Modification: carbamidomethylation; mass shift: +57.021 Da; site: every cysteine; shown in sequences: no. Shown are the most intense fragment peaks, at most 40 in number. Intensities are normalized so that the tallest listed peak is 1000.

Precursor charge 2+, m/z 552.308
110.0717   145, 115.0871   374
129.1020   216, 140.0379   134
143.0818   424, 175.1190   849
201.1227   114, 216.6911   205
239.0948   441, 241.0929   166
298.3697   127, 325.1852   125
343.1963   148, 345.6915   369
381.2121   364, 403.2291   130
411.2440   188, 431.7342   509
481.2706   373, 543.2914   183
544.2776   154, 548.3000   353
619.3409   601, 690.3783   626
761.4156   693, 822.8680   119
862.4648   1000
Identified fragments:
y1 +R	175.12
y3 +HV	411.24
y4 +H	548.30
y5 +A	619.34
y6 +A	690.38
y6^2	345.69
y7 +A	761.42
y7^2	381.21
y8 +T	862.46
y8^2	431.73
y9^2 +V	481.27
b2 +AA	143.08
b4 +VT	343.20
b4-H2O	325.19
a2	115.09
internal-VT	201.12
immonium H	110.07
Rank 1: AAVTAAAHHVR, probability 0.99
Modified residues: none | Share of listed intensity explained: 79% | Taxon: Frankia alni

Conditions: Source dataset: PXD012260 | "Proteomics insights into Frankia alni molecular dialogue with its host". Source organism: Frankia alni ACN14a. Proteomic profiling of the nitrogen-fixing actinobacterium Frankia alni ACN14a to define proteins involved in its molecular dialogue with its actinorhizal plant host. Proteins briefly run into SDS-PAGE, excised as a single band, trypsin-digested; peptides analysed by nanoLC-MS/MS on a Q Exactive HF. Experimental condition: strain: ACN14a. Digestion of the proteins employed trypsin.